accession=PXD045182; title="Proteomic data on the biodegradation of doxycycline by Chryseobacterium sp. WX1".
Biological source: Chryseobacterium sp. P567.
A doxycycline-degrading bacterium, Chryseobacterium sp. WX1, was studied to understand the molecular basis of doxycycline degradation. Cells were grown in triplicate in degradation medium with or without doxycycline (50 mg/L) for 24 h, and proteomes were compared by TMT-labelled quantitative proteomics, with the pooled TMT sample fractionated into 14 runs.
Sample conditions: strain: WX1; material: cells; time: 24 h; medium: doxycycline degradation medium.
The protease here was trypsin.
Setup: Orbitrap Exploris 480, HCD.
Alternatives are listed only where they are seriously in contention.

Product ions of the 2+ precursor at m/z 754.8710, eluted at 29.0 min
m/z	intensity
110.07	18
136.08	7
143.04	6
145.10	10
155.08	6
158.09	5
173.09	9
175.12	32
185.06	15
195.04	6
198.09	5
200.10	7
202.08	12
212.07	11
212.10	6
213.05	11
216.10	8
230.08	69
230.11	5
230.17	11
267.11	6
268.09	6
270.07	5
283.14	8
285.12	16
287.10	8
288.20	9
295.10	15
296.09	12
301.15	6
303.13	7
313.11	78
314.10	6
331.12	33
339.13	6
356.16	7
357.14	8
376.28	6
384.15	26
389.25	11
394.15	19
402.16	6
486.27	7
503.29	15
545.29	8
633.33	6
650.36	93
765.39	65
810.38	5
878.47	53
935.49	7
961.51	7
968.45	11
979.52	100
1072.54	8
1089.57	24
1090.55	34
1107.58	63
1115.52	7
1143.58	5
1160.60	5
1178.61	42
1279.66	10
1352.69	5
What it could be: {"DNTAQTLDFNTLR": "99%"}
Chemical formula: C63H101N19O24
Theoretical neutral mass: 1507.7267 Da
Precursor error: +0.5 ppm
Share of listed intensity explained: 80%
Protein: T9SS type A sorting domain-containing protein (EU348_20210, A0A411DSN7)
Order taken from the database: D1-N2
Interpreted peaks:
m/z 175.12: y1+
m/z 288.20: y2+
m/z 389.25: y3+
m/z 503.29: y4+
m/z 650.36: y5+
m/z 765.39: y6+
m/z 878.47: y7+
m/z 979.52: y8+
m/z 1107.58: y9+
m/z 1178.61: y10+
m/z 1279.66: y11+
m/z 230.08: b2+
m/z 331.12: b3+
m/z 402.16: b4+
m/z 158.09: y1-NH3+
m/z 486.27: y4-NH3+
m/z 633.33: y5-NH3+
m/z 961.51: y8-H2O+
m/z 1089.57: y9-H2O+
m/z 1090.55: y9-NH3+
m/z 545.29: y9-H2O++
m/z 1160.60: y10-H2O+
m/z 212.07: b2-H2O+
m/z 213.05: b2-NH3+
m/z 313.11: b3-H2O+
m/z 314.10: b3-NH3+
m/z 384.15: b4-H2O+
m/z 202.08: a2+
m/z 303.13: a3+
m/z 145.10: int TA-CO
m/z 155.08: int TA-H2O
m/z 173.09: int TA
m/z 198.09: int NT-H2O
m/z 200.10: int AQ
m/z 212.10: int QT-H2O
m/z 216.10: int NT
m/z 230.11: int QT
m/z 283.14: int TAQ-H2O
m/z 301.15: int TAQ